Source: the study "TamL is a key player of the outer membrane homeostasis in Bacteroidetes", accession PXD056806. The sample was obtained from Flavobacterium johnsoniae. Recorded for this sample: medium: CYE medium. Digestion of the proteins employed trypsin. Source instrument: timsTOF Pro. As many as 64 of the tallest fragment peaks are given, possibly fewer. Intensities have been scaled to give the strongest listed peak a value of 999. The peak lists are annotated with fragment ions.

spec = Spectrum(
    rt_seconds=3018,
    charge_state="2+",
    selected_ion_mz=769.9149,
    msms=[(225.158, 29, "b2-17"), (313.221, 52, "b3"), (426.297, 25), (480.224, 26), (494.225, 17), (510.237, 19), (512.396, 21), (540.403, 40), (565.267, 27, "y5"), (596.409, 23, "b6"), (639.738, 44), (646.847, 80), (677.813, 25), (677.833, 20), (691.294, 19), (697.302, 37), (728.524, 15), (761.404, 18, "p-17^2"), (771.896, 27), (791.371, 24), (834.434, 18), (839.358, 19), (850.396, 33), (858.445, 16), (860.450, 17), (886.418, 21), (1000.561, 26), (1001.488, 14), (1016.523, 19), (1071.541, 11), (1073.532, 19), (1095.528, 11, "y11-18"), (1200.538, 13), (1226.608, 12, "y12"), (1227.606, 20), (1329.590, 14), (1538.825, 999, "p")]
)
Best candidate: KIALIGGTGYTGEMK (tentative, 60%)
Neutral mass: 1537.815 Da